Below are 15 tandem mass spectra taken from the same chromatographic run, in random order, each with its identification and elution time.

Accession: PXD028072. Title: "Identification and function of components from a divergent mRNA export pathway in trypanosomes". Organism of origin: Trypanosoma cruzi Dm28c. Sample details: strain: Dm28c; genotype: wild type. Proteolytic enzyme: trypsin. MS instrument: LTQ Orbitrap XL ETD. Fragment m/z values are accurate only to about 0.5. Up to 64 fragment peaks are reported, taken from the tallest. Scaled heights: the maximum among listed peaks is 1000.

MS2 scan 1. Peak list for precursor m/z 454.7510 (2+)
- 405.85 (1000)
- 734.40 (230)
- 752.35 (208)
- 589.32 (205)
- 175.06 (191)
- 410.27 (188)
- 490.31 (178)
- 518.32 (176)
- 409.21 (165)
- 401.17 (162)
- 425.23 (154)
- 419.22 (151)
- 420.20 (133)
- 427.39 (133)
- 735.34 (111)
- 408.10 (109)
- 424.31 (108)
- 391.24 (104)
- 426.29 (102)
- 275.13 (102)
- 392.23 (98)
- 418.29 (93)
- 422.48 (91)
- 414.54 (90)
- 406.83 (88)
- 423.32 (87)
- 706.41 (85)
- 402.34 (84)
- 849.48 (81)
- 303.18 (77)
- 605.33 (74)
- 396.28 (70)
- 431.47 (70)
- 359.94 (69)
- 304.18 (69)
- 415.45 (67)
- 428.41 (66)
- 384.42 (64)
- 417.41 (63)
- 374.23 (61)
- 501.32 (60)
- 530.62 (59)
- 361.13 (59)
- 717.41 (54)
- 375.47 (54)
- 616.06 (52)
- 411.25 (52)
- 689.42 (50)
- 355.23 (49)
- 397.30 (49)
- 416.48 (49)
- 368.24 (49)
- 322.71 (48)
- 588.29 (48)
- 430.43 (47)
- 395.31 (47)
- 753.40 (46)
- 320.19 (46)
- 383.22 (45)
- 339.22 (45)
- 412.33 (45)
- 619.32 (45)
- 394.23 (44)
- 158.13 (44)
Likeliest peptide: RYVVSER, probability 0.99
Interpreted peaks:
158.13: y1-17
175.06: y1
303.18: b2-17
304.18: y2
320.19: b2
374.23: y3-17
391.24: a3 or y3
401.17: b3-18
419.22: b3
490.31: y4
501.32: b4-17
518.32: b4
588.29: b5-17
589.32: y5
605.33: b5
706.41: a6
717.41: b6-17
734.40: b6
752.35: y6
753.40: y6 13C
RT: 23.5 min

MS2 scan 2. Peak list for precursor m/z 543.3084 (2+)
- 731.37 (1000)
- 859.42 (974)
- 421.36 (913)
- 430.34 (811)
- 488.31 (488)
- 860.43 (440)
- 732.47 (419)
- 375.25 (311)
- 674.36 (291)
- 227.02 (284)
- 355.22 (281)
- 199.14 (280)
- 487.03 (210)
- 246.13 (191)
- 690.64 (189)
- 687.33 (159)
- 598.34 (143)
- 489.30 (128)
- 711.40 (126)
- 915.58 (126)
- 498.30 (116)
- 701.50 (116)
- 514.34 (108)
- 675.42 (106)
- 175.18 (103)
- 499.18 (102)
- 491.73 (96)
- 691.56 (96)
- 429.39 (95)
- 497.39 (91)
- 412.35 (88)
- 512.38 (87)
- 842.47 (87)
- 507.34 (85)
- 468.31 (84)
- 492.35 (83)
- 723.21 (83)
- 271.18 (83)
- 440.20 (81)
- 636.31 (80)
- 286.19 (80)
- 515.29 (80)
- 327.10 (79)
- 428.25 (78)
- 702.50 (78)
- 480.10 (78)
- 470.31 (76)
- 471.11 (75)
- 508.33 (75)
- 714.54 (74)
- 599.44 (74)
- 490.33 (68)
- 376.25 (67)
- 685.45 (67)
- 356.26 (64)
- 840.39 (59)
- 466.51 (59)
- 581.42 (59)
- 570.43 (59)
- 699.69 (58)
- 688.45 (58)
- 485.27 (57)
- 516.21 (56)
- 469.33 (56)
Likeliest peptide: LIQGWLEAR, probability 0.99
Interpreted peaks:
175.18: y1
199.14: a2
227.02: b2
246.13: y2
355.22: b3
356.26: b3 13C
375.25: y3
376.25: y3 13C
412.35: b4
421.36: y7-18(2+)
430.34: y7(2+)
470.31: y4-18
487.03: y8(2+)
488.31: y4
489.30: y4 13C
581.42: b5-17
598.34: b5
599.44: b5 13C
674.36: y5
675.42: y5 13C
711.40: b6
731.37: y6
732.47: y6 13C
840.39: b7
859.42: y7
860.43: y7 13C
RT: 51.8 min

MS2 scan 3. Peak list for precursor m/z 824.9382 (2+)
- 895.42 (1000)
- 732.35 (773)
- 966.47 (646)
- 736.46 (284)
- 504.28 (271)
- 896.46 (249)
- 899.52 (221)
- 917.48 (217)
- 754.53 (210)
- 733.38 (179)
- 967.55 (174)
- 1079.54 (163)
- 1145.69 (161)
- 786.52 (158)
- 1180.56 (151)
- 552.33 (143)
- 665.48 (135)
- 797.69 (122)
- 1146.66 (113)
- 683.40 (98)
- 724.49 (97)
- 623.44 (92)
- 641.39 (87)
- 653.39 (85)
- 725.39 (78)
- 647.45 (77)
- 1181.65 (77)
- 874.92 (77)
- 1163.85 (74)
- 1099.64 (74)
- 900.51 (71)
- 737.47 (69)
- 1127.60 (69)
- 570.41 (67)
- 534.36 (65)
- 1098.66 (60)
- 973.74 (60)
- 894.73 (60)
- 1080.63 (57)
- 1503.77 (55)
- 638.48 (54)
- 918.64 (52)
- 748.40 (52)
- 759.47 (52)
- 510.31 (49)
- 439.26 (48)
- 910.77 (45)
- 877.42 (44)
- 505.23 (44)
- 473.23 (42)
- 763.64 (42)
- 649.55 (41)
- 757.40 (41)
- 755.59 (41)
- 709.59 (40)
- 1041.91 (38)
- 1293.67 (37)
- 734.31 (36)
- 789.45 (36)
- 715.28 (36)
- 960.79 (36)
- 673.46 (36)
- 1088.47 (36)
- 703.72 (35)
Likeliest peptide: ELLLTLAYPMPMEK, probability 0.99
Interpreted peaks:
504.28: y4
505.23: y4 13C
552.33: b5-18
570.41: b5
647.45: y11(2+)
665.48: b6-18
683.40: b6
715.28: y6-17
732.35: y6
733.38: y6 13C
736.46: b7-18
737.47: b7-18 13C
754.53: b7
755.59: b7 13C
877.42: y7-18
895.42: y7
896.46: y7 13C
899.52: b8-18
900.51: b8-18 13C
917.48: b8
918.64: b8 13C
966.47: y8
967.55: y8 13C
1079.54: y9
1080.63: y9 13C
1127.60: b10-18
1145.69: b10
1146.66: b10 13C
1180.56: y10
1181.65: y10 13C
1293.67: y11
RT: 69.1 min

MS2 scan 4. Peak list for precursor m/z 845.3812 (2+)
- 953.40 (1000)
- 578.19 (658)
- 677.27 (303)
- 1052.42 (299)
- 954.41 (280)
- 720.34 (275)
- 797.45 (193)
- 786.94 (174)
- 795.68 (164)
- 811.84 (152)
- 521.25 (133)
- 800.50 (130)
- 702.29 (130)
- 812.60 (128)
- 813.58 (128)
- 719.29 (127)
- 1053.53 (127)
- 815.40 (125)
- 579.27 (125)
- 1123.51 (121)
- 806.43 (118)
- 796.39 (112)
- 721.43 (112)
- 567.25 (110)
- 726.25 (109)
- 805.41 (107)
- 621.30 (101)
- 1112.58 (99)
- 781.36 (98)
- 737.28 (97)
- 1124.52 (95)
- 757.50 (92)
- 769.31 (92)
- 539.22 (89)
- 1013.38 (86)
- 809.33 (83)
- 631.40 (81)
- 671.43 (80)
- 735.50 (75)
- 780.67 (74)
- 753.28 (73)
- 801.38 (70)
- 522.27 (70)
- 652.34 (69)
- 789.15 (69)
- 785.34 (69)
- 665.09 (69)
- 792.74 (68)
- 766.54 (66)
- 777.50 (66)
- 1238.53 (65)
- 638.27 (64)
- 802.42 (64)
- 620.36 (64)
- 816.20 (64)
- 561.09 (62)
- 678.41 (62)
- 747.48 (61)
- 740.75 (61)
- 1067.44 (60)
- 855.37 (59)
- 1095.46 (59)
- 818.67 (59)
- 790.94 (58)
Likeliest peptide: YSNSDAVIYVGC(+57.02)GER, probability 0.99
Interpreted peaks:
521.25: y4
539.22: a5
561.09: y5-17
567.25: b5
578.19: y5
579.27: y5 13C
638.27: b6
677.27: y6
678.41: y6 13C
719.29: b7-18
720.34: y13(2+) or b7-17
737.28: b7
953.40: y8
954.41: y8 13C
1013.38: b9
1052.42: y9
1053.53: y9 13C
1095.46: b10-17
1112.58: b10
1123.51: y10
1124.52: y10 13C
1238.53: y11
RT: 44.6 min

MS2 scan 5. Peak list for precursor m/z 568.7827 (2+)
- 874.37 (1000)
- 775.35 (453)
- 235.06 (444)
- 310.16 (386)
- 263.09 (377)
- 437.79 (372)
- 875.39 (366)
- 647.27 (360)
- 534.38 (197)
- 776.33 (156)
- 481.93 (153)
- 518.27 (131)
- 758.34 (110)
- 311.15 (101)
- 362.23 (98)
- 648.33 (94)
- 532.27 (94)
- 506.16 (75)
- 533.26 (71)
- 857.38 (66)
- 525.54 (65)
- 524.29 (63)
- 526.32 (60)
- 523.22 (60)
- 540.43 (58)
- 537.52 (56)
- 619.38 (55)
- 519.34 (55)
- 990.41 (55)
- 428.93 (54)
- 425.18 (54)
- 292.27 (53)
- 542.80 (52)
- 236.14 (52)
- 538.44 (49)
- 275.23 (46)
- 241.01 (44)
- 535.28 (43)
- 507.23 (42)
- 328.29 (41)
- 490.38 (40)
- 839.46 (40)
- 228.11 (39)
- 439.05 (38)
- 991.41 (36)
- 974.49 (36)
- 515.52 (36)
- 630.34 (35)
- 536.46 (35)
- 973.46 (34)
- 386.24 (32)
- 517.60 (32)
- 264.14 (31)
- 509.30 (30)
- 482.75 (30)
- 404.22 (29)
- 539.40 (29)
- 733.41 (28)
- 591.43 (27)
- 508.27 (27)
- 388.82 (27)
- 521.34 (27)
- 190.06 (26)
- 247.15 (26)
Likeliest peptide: YVVQENEQK, probability 0.99
Interpreted peaks:
235.06: a2
263.09: b2
275.23: y2
362.23: b3
386.24: y3-18
404.22: y3
437.79: y7(2+)
490.38: b4
518.27: y4
519.34: y4 13C
619.38: b5
630.34: y5-17
647.27: y5
648.33: y5 13C
733.41: b6
758.34: y6-17
775.35: y6
776.33: y6 13C
857.38: y7-17
874.37: y7
875.39: y7 13C
990.41: b8
991.41: b8 13C
RT: 26.4 min

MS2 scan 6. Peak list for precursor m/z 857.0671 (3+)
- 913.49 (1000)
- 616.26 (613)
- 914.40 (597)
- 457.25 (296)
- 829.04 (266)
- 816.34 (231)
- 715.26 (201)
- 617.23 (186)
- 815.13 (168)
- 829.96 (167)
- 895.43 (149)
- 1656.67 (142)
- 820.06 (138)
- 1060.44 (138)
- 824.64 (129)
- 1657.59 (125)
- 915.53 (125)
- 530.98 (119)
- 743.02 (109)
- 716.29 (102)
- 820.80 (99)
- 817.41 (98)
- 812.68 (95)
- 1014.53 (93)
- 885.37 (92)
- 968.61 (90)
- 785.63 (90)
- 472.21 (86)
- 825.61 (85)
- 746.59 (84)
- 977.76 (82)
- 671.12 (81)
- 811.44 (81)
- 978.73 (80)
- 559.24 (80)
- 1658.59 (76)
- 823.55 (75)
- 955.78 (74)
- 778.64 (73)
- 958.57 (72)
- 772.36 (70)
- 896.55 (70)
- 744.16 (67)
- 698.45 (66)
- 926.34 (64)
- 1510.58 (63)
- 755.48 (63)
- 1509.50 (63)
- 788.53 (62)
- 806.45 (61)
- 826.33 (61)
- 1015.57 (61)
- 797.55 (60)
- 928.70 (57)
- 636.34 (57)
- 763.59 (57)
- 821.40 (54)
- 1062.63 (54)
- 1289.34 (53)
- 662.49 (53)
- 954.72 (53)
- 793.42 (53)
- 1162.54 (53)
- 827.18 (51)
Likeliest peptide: LKEAIDSQEC(+57.02)DGYFPTVGSPEAR, probability 0.99
Interpreted peaks:
457.25: y9(2+)
472.21: y4
530.98: y10(2+)
559.24: y5
616.26: y6
617.23: y6 13C
636.34: b11-18(2+)
698.45: y13(2+)
715.26: y7
716.29: y7 13C
755.48: b13(2+)
816.34: y8
817.41: y8 13C
829.04: b14(2+)
885.37: b8
895.43: y9-18
896.55: y9-18 13C
913.49: y9
914.40: y9 13C
968.61: b17-18(2+)
977.76: b17(2+)
1014.53: b9
1015.57: b9 13C
1060.44: y10
1162.54: b21(2+)
1509.50: b13
1510.58: b13 13C
1656.67: b14
1657.59: b14 13C
RT: 48.1 min

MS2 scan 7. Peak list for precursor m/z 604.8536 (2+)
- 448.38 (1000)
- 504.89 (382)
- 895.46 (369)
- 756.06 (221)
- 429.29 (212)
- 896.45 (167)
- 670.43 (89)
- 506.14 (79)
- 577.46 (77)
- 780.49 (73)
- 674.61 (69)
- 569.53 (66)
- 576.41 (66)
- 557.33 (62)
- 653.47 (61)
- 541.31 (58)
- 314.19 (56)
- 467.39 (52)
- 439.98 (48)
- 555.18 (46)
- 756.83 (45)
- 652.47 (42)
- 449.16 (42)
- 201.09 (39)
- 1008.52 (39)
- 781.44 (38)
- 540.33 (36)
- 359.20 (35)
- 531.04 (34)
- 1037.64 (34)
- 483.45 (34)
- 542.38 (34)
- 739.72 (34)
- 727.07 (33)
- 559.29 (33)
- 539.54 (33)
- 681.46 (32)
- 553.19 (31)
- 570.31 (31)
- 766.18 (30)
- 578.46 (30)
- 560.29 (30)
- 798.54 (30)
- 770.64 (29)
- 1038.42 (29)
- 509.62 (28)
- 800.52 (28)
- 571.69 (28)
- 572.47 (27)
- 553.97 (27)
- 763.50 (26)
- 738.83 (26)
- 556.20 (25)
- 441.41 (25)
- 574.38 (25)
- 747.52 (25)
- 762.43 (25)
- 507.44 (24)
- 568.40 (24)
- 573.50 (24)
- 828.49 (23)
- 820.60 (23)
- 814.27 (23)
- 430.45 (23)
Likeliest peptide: SILPQLQPGQK, probability 0.99
Interpreted peaks:
201.09: b2
429.29: y4
430.45: y4 13C
448.38: y8(2+)
504.89: y9(2+)
540.33: y5-17
557.33: y5
652.47: b6
653.47: y6-17
670.43: y6
762.43: b7-18
763.50: b7-17
780.49: b7
798.54: y7
895.46: y8
896.45: y8 13C
1008.52: y9
RT: 46.9 min

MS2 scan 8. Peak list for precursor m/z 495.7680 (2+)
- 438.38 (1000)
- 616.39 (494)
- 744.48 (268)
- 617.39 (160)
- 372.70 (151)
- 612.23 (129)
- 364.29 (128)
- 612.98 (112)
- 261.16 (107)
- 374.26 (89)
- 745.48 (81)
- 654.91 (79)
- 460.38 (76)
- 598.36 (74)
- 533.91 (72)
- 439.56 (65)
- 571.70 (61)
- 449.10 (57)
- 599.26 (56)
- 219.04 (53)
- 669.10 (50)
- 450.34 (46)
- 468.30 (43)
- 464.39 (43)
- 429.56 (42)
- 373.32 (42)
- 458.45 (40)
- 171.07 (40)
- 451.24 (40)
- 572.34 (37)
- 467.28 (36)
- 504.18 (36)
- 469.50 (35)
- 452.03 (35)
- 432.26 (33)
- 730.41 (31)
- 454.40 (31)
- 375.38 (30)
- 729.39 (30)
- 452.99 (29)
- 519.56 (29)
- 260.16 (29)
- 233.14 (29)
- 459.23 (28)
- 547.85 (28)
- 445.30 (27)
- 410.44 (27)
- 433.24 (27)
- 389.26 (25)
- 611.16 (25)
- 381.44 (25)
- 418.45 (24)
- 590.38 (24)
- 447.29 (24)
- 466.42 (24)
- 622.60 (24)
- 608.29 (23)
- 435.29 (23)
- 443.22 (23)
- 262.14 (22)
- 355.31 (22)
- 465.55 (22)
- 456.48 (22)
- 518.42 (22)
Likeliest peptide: DMKELLGGK, probability 0.99
Interpreted peaks:
219.04: a2
261.16: y3
372.70: y7(2+)
374.26: y4
375.38: y4 13C
438.38: y8(2+)
504.18: b4
598.36: y6-18
616.39: y6
730.41: b6
744.48: y7
745.48: y7 13C
RT: 42.3 min

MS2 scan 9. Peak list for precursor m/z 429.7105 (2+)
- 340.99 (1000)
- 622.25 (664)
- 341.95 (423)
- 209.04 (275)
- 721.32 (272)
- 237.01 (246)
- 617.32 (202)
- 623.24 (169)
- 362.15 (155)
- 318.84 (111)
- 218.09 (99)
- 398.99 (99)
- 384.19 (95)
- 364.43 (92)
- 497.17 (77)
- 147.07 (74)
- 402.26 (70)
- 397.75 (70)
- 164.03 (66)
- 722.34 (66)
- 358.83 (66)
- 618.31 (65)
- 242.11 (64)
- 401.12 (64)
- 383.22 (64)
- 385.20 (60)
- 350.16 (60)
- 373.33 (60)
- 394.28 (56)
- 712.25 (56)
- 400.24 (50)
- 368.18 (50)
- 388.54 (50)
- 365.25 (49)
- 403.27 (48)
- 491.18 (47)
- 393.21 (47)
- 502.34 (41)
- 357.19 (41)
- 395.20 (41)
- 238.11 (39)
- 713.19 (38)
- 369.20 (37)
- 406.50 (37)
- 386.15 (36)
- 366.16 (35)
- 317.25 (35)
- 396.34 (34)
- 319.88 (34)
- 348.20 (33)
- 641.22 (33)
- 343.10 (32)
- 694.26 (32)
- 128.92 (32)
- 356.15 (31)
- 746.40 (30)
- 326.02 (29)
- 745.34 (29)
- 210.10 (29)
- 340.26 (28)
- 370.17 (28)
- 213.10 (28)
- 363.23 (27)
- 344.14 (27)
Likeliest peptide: HVMESGAK, probability 0.99
Interpreted peaks:
147.07: y1
209.04: a2
218.09: y2
237.01: b2
350.16: b3-18
362.15: y4
363.23: y4 13C
368.18: b3
491.18: y5
497.17: b4
622.25: y6
641.22: b6
694.26: b7-18
712.25: b7
721.32: y7
722.34: y7 13C
RT: 18.0 min

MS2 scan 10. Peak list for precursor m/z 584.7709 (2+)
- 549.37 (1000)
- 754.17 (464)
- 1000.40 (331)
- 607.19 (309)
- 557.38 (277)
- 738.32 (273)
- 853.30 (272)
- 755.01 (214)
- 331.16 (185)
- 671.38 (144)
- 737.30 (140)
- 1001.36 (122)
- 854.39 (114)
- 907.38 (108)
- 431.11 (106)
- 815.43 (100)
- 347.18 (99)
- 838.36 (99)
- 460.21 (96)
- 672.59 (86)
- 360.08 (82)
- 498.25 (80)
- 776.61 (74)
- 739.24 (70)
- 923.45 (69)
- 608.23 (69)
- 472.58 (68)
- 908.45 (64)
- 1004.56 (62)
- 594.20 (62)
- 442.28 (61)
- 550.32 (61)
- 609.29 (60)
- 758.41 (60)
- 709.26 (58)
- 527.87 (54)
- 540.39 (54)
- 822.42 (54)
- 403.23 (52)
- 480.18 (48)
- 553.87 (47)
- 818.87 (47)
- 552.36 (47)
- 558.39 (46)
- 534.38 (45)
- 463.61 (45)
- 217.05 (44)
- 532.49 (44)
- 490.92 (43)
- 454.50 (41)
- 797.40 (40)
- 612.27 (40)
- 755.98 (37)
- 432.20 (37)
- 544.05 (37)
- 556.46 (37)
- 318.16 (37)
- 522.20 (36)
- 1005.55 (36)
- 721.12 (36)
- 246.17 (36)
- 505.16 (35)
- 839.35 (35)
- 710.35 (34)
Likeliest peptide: APFDMFEPSK, probability 0.99
Interpreted peaks:
217.05: y2-17
331.16: y3
403.23: a4
431.11: b4
432.20: b4 13C
442.28: y4-18
460.21: y4
549.37: y9(2+)
607.19: y5
608.23: y5 13C
709.26: b6
710.35: b6 13C
738.32: y6
739.24: y6 13C
838.36: b7
839.35: b7 13C
853.30: y7
854.39: y7 13C
907.38: a8
1000.40: y8
1001.36: y8 13C
RT: 55.1 min

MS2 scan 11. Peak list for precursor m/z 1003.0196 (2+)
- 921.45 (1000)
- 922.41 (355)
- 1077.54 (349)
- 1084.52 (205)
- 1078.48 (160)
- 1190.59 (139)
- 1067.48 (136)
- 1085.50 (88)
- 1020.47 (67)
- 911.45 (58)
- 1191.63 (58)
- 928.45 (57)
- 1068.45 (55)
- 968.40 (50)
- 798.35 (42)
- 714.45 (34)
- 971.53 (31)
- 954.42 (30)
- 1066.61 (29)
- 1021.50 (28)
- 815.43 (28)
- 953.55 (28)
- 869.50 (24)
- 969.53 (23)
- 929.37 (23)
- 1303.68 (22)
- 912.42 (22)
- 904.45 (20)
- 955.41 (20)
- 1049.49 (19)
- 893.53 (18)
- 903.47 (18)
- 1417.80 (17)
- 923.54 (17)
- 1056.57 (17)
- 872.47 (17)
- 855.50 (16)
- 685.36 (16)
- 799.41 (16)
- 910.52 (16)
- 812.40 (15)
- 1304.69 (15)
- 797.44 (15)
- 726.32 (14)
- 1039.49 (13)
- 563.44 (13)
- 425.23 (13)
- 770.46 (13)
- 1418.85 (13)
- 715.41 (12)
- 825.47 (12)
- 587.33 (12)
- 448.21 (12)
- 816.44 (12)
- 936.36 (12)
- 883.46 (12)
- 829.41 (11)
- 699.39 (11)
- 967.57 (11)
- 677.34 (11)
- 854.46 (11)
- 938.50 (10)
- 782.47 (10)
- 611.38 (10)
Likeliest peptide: VLEDMNLLGVPFNDVTTK, probability 0.99
Interpreted peaks:
798.35: b7-17
799.41: b7-17 13C
815.43: b7
816.44: b7 13C
904.45: y8-17
911.45: b8-17
912.42: b8-17 13C
921.45: y8
922.41: y8 13C
928.45: b8
929.37: b8 13C
953.55: y17(2+)
968.40: b9-17
969.53: b9-17 13C
1020.47: y9
1021.50: y9 13C
1066.61: b10-18
1067.48: b10-17
1068.45: b10-17 13C
1077.54: y10
1078.48: y10 13C
1084.52: b10
1085.50: b10 13C
1190.59: y11
1191.63: y11 13C
1303.68: y12
1304.69: y12 13C
RT: 69.5 min

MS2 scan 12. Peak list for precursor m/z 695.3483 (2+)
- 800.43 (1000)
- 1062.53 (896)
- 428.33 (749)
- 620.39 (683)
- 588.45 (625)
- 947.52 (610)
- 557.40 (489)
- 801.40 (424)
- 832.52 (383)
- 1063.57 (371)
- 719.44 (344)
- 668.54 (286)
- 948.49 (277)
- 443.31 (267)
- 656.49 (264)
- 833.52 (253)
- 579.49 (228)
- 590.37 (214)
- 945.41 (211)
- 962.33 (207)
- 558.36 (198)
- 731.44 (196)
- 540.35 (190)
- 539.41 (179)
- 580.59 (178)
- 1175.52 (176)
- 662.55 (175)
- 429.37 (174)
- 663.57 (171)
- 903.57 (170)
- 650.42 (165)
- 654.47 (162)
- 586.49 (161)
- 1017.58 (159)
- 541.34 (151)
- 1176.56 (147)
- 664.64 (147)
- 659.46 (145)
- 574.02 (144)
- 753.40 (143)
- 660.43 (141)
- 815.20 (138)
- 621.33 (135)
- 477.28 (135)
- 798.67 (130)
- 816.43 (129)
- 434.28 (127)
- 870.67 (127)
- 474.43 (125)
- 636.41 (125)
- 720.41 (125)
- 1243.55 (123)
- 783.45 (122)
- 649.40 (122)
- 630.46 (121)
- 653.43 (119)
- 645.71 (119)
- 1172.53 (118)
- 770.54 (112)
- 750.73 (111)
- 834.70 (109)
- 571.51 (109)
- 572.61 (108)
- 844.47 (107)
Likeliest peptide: VDIDFNEEPIAK, probability 0.99
Interpreted peaks:
428.33: y4
429.37: y4 13C
443.31: b4
474.43: y8(2+)
539.41: y5-18
540.35: y5-17
557.40: y5
558.36: y5 13C
588.45: y10(2+)
590.37: b5
783.45: y7-17
800.43: y7
801.40: y7 13C
945.41: b8-17
947.52: y8
948.49: y8 13C
1062.53: y9
1063.57: y9 13C
1172.53: b10
1175.52: y10
1176.56: y10 13C
1243.55: b11
RT: 51.4 min

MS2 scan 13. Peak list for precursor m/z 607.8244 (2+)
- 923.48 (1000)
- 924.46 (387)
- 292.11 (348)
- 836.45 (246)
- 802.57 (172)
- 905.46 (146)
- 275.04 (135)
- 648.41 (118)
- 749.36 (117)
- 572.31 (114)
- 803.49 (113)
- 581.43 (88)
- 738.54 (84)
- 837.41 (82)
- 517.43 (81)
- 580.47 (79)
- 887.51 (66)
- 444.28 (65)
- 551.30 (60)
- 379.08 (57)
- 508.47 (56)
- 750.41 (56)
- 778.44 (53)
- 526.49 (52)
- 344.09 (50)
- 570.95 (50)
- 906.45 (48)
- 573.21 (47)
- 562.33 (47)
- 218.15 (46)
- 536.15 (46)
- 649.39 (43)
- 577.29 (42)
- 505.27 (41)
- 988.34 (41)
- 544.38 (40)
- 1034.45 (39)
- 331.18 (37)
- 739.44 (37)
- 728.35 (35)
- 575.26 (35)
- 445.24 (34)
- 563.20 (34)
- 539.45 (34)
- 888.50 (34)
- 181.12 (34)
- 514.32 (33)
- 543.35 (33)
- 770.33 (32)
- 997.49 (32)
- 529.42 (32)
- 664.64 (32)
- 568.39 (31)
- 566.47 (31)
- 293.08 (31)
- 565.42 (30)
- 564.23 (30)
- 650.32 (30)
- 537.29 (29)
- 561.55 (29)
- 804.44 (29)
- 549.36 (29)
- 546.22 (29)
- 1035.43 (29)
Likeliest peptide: YQSSTGFLIAK, probability 0.99
Interpreted peaks:
218.15: y2
275.04: b2-17
292.11: b2
331.18: y3
379.08: b3
444.28: y4
517.43: y10-18(2+)
648.41: y6
649.39: y6 13C
749.36: y7
750.41: y7 13C
836.45: y8
837.41: y8 13C
905.46: y9-18
923.48: y9
924.46: y9 13C
997.49: b9
RT: 45.6 min

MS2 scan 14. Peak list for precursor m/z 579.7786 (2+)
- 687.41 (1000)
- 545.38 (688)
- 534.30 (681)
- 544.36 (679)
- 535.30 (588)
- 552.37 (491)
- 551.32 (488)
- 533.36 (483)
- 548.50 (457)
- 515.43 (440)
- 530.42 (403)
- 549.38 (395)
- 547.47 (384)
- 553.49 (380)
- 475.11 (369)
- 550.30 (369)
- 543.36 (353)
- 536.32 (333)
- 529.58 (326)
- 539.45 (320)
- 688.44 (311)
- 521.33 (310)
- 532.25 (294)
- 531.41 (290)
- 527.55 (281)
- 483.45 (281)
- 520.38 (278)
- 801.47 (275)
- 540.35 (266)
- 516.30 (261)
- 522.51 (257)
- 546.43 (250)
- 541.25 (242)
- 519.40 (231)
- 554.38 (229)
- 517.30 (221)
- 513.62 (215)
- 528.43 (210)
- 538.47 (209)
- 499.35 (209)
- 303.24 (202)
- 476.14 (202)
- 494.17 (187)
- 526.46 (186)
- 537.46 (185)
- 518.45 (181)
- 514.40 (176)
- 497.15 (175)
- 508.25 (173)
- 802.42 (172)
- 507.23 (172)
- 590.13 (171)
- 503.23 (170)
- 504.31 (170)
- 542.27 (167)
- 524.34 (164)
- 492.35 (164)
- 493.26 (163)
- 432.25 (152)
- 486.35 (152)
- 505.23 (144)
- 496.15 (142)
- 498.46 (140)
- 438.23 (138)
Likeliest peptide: NGGENPSAEKR, probability 0.99
Interpreted peaks:
303.24: y2
432.25: y3
503.23: y4
590.13: y5
687.41: y6
688.44: y6 13C
801.47: y7
802.42: y7 13C
RT: 17.1 min

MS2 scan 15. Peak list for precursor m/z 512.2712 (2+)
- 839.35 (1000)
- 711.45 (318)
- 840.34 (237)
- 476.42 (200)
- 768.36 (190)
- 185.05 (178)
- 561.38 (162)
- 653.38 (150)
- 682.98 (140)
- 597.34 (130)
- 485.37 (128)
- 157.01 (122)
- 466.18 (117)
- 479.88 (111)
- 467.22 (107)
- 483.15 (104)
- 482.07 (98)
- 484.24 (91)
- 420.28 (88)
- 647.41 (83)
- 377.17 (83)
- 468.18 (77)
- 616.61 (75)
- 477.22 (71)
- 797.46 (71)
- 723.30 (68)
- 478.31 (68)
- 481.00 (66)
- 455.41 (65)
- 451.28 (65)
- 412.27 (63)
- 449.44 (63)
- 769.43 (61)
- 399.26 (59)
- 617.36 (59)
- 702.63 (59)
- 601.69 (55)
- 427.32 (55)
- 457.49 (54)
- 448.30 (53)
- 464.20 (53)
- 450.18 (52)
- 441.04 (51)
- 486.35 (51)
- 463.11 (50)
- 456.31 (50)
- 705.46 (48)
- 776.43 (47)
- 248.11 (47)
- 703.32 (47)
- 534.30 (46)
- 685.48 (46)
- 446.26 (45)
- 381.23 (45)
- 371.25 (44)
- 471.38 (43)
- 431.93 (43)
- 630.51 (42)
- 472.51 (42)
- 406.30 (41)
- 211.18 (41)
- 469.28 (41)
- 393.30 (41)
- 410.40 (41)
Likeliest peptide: ALADYLETK, probability 0.99
Interpreted peaks:
157.01: a2
185.05: b2
248.11: y2
371.25: b4
377.17: y3
420.28: y7(2+)
534.30: b5
647.41: b6
653.38: y5
768.36: y6
769.43: y6 13C
776.43: b7
839.35: y7
840.34: y7 13C
RT: 47.5 min